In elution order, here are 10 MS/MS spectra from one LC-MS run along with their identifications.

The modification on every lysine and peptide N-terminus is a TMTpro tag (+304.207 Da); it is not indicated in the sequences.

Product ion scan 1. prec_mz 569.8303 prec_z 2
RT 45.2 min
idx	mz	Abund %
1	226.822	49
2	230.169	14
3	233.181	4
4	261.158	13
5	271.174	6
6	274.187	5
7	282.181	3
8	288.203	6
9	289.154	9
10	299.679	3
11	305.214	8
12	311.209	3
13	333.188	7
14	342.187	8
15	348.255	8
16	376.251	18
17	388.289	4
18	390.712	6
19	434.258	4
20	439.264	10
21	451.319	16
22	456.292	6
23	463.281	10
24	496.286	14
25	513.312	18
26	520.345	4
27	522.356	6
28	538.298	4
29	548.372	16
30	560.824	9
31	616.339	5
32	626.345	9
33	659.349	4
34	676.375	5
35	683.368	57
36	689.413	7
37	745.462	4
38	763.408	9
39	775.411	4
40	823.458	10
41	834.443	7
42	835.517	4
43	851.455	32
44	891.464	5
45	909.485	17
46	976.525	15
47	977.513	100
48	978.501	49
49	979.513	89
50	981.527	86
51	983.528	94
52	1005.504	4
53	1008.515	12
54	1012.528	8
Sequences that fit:
1. ASYGPALR: 99%
Formula: C45[13C]7H84N12[15N]2O14 | Explained intensity: 26% | From protein: NADPH-dependent FMN reductase-like domain-containing protein (Bd3619, Q6MHD1) | Species: Bdellovibrio bacteriovorus | Residues whose order the peaks leave open: P5-A6, L7-R8
Marked peaks: b4 (683.368), b6 (851.455), y5 (513.312), b1 (376.251), y5-17 (496.286), b2 (463.281), y4-17 (439.264), a6 (823.458), y7 (763.408), b3 (626.345), parent-18^2 (560.824), tag ion (305.214), a1 (348.255), y2 (288.203), y4 (456.292), y2-17 (271.174), y6 (676.375), y6-17 (659.349), PAL internal (282.181)

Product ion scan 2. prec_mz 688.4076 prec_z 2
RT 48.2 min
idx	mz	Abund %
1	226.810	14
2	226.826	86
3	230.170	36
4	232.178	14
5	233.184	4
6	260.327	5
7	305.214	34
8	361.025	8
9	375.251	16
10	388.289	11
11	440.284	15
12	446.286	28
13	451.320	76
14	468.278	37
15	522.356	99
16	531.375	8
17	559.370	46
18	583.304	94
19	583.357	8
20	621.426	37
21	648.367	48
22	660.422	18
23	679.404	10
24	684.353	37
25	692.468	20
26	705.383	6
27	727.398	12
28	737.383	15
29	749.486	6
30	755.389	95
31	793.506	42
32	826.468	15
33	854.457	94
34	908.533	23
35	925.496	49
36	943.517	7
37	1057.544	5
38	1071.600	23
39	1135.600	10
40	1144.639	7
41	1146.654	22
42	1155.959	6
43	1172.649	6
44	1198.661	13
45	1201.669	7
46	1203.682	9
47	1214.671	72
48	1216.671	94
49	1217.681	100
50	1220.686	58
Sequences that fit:
1. YDTAVAK: 99%
Formula: C50[13C]14H104N10[15N]4O18 | Explained intensity: 50% | From protein: Uncharacterized protein (Bd0225, Q6MR73) | Species: Bdellovibrio bacteriovorus | Residues whose order the peaks leave open: none
Marked peaks: y2 (522.356), b4 (755.389), b2 (583.304), b5 (854.457), y1 (451.320), b6 (925.496), y5 (793.506), b1 (468.278), y3 (621.426), b3 (684.353), tag ion (305.214), y6 (908.533), y4 (692.468), a5 (826.468), b4-18 (737.383), a1 (440.284), a4 (727.398), parent-18^2 (679.404)

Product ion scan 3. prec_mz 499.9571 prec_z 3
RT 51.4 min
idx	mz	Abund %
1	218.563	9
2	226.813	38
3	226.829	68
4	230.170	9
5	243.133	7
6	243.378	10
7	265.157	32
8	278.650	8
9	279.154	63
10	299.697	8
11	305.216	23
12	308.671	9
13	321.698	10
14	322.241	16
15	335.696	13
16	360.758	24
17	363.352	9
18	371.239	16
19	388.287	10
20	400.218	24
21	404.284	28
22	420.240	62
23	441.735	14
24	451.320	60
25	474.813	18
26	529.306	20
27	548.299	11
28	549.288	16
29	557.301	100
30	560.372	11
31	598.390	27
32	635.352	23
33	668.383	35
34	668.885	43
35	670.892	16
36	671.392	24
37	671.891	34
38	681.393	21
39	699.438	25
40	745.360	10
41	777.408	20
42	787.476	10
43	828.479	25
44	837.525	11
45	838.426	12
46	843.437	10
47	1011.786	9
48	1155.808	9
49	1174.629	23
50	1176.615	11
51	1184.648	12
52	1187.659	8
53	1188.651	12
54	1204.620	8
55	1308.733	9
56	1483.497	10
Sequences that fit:
1. DHLETFK: 99%
Formula: C56[13C]14H110N12[15N]4O19 | Explained intensity: 39% | From protein: Methylglyoxal synthase (mgsA, Q6MIV1) | Species: Bdellovibrio bacteriovorus | Residues whose order the peaks leave open: none
Marked peaks: b2 (557.301), b2^2 (279.154), b1 (420.240), y1 (451.320), y2 (598.390), y3 (699.438), y4 (828.479), b4^2 (400.218), tag ion (305.216), a2 (529.306), b5-18^2 (441.735), b3^2 (335.696), y2^2 (299.697)

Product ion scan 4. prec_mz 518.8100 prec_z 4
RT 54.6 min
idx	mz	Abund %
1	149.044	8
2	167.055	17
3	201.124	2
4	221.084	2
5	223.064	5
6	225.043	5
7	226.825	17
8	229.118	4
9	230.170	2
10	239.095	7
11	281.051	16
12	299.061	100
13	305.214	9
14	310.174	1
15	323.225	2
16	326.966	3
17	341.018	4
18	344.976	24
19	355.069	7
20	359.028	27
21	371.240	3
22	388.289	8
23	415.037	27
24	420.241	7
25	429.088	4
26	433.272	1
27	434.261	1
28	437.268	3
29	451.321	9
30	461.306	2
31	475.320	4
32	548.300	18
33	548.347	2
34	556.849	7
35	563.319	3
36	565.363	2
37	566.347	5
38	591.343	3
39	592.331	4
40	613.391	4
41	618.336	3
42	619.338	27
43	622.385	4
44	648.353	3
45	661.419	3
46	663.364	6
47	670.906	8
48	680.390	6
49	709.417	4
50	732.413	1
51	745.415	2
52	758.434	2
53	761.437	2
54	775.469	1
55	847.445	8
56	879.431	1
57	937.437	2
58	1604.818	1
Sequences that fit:
1. DQAIDLKNDK: 99%
Formula: C72[13C]21H157N17[15N]6O28 | Explained intensity: 26% | From protein: Chaperone protein DnaK (dnaK, Q6MNF8) | Species: Bdellovibrio bacteriovorus | Residues whose order the peaks leave open: none
Marked peaks: b3 (619.338), b2 (548.300), y1 (451.321), tag ion (305.214), b5 (847.445), y6^2 (670.906), y4^2 (556.849), b1 (420.241), y3-17 (663.364), y3 (680.390), y2 (566.347), y5^2 (613.391), a3 (591.343), DLK internal (661.419)

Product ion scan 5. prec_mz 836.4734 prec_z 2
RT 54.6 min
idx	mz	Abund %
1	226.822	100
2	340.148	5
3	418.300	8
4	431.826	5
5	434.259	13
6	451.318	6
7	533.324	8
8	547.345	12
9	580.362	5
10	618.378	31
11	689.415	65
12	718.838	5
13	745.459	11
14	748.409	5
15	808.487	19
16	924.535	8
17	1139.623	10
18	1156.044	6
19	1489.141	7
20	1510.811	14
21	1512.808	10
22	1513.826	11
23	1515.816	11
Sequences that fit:
1. LDGSAGSSLEK: 99%
Formula: C59[13C]14H124N14[15N]4O25 | Explained intensity: 17% | From protein: Aspartate carbamoyltransferase (pyrB, Q6MPJ8) | Species: Bdellovibrio bacteriovorus | Residues whose order the peaks leave open: G3-A5, S7-L9
Marked peaks: y5^2 (434.259), y9 (1139.623), y6 (924.535), b1 (418.300), b2 (533.324), y1 (451.318), y2 (580.362), b5 (748.409)

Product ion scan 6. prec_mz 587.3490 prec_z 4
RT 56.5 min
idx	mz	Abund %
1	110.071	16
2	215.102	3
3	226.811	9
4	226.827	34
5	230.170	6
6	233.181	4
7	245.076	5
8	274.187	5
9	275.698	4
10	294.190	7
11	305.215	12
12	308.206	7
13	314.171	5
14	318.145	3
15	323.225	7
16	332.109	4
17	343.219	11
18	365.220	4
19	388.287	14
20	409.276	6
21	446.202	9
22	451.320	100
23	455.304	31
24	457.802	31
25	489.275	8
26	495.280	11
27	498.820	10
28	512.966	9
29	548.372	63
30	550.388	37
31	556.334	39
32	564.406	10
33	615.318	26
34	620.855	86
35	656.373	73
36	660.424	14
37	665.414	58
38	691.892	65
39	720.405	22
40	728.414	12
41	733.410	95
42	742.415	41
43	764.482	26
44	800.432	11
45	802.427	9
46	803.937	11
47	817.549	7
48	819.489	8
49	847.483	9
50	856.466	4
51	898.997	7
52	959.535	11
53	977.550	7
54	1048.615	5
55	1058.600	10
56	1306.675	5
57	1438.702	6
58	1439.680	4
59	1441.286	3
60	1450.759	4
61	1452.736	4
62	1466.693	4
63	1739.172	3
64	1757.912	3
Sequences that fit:
1. TAKSDEAATVVDVK: 99%
Formula: C84[13C]21H179N19[15N]6O33 | Explained intensity: 60% | From protein: Large ribosomal subunit protein bL21 (rplU, Q6MGS3) | Species: Bdellovibrio bacteriovorus | Residues whose order the peaks leave open: T1-K3
Marked peaks: y1 (451.320), b9-18^2 (733.410), b6^2 (620.855), b7^2 (656.373), b8^2 (691.892), y3 (665.414), b9^2 (742.415), b5^2 (556.334), y2 (550.388), b3^2 (455.304), y4 (764.482), tag ion (305.215), b4^2 (498.820), b12^2 (898.997), DE internal (245.076), VVD internal (314.171), y2^2 (275.698), SDE internal (332.109), VD internal (215.102)

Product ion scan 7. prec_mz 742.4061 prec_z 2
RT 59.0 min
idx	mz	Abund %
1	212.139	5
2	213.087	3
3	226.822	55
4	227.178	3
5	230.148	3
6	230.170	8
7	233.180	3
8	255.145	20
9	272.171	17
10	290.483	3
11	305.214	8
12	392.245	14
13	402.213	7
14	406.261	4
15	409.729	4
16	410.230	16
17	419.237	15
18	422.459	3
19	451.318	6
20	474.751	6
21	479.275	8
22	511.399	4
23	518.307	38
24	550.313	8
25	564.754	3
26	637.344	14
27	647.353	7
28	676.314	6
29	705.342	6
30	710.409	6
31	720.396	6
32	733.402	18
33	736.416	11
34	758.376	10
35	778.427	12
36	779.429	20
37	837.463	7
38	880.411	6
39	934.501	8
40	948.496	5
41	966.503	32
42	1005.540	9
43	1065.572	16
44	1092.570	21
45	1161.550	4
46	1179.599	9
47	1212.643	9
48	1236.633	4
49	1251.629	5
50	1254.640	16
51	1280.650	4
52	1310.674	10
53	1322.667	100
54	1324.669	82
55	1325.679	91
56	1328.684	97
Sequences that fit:
1. SSASVTEVFPR: 99%
Formula: C59[13C]7H107N15[15N]2O21 | Explained intensity: 32% | From protein: ABC-type lipoprotein transporter, permease protein (lolC2, Q6MIJ1) | Species: Bdellovibrio bacteriovorus | Residues whose order the peaks leave open: P10-R11
Marked peaks: y4 (518.307), b7 (966.503), y10 (1092.570), y2-17 (255.145), parent-18^2 (733.402), y2 (272.171), b8 (1065.572), y3 (419.237), b4 (637.344), b1 (392.245), b5 (736.416), b9 (1212.643), y9 (1005.540), tag ion (305.214), b3 (550.313), b2 (479.275), y8 (934.501), b6 (837.463), y3-17 (402.213), y5 (647.353), b7-18 (948.496)

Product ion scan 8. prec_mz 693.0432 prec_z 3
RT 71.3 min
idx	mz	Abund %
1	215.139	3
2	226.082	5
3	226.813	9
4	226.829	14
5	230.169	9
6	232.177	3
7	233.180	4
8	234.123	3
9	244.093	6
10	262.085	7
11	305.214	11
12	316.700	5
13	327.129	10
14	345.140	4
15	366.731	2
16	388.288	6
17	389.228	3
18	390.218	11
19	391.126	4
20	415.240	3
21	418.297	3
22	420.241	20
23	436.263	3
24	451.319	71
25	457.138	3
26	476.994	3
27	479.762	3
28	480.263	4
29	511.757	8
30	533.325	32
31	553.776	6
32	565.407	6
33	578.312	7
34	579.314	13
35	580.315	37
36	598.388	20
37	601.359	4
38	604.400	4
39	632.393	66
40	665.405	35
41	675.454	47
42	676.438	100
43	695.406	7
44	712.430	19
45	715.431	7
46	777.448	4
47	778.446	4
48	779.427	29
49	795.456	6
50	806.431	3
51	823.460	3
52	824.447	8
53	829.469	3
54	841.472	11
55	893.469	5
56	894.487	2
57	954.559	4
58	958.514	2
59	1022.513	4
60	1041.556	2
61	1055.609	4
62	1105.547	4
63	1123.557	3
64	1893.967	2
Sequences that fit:
1. DIVM[Oxidation]NETLENFK: 99%
Formula: C79[13C]14H151N17[15N]4O29S | Explained intensity: 50% | From protein: Lon protease (lon, Q6MH16) | Species: Bdellovibrio bacteriovorus | Residues whose order the peaks leave open: none
Marked peaks: y1 (451.319), b3 (632.393), b2 (533.325), b4 (779.427), y2 (598.388), b1 (420.241), y3 (712.430), y4 (841.472), tag ion (305.214), NET-18 internal (327.129), y4-17 (824.447), y3-17 (695.406), b4-64 (715.431), M[Oxidation]N internal (262.085), NE internal (244.093), b5 (893.469), NE-18 internal (226.082), y5 (954.559), b6 (1022.513), b7-18 (1105.547), y6 (1055.609), M[Oxidation]NE internal (391.126), NET internal (345.140), a3 (604.400), b7 (1123.557), TL internal (215.139), b5-64 (829.469), y4-18 (823.460), b6-64 (958.514)

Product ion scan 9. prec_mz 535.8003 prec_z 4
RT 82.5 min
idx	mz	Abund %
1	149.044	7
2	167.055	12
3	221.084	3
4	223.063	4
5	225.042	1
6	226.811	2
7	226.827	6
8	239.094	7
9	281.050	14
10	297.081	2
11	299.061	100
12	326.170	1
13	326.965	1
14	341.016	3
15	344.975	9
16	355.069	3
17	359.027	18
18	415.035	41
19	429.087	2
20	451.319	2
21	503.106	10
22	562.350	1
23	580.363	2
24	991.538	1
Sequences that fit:
1. SLGNSIDPVEMIEK: 90%
Formula: C81[13C]14H160N18[15N]4O30S | Explained intensity: 3% | From protein: Valine--tRNA ligase (valS, Q6MQK8) | Species: Bdellovibrio bacteriovorus | Residues whose order the peaks leave open: S1-G3, N4-D7, P8-I12
Marked peaks: y1 (451.319), y2 (580.363), b3 (562.350), b7 (991.538)

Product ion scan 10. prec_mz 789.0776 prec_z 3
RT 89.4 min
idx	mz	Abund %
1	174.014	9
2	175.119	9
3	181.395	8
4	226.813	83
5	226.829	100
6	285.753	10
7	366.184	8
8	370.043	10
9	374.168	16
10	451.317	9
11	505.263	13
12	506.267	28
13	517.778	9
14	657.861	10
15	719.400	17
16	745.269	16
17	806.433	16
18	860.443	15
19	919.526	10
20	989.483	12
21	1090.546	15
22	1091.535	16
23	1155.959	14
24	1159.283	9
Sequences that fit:
1. WIDSINELTELNTIEDR: 90%
Formula: C97[13C]7H166N24[15N]2O36 | Explained intensity: 21% | From protein: Ribonucleoside-diphosphate reductase subunit beta (nrdB, Q6MLM4) | Species: Bdellovibrio bacteriovorus | Residues whose order the peaks leave open: W1-D3, N6-L8, L11-D16
Marked peaks: b3 (719.400), b4 (806.433), y9 (1090.546), y7 (860.443), y8 (989.483), b5 (919.526), y1 (175.119)

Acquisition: Species of origin: Bdellovibrio bacteriovorus HD100. The sample: strain: HD100 and K-12 MG1655; material: cell pellet; genotype: wild type; medium: Ca/HEPES buffer. The digest was prepared with trypsin. The spectra were recorded on Orbitrap Fusion Lumos.